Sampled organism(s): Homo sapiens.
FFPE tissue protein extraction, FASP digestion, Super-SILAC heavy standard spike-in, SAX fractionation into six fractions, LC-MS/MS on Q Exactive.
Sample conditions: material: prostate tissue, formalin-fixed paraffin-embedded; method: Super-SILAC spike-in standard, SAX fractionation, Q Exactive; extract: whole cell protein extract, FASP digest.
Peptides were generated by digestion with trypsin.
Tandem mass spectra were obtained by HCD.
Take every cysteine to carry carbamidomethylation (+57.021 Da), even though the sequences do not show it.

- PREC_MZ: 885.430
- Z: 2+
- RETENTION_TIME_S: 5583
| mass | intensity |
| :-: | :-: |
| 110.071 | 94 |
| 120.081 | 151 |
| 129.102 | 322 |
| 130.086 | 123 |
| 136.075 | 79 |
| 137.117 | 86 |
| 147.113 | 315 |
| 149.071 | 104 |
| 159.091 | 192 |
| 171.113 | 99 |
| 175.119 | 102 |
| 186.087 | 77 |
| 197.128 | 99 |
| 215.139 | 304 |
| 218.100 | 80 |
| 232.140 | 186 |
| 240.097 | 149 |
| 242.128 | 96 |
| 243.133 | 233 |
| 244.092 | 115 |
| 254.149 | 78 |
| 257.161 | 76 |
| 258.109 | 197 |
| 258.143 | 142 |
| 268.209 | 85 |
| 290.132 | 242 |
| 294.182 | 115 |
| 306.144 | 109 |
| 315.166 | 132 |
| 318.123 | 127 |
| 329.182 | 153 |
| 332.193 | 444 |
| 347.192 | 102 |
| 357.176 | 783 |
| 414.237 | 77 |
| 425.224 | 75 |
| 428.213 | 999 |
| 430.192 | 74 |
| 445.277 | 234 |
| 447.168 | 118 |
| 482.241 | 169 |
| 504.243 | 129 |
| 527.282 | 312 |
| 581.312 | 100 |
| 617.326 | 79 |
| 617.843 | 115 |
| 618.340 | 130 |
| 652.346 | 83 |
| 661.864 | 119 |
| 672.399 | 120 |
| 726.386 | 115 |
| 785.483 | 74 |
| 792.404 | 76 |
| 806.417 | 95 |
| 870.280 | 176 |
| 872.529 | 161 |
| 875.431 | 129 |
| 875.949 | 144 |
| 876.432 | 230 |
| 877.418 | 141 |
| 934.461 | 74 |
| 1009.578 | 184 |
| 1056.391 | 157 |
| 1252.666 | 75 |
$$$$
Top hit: WMEAN(+0.98)QHSLNILGQK [uncertain] or WMEANQ(+0.98)HSLNILGQK [outside chance]
Protein match: RNA-binding protein 10 (RBM10, P98175); Position in protein: 187-201
Fragment matches (top candidate): 110.071 -> Imm-H | 129.102 -> y1-18 | 130.086 -> y1-17 | 147.113 -> y1 | 159.091 -> Imm-W | 257.161 -> y2-18 | 258.143 -> y2-17 | 290.132 -> a2 | 315.166 -> y3-17 | 318.123 -> b2 | 332.193 -> y3 | 445.277 -> y4 | 447.168 -> b3 | 672.399 -> y6 | 785.483 -> y7 | 792.404 -> y14(2+) | 872.529 -> y8 | 876.432 -> parent-18(2+) | 1009.578 -> y9 | 1252.666 -> y11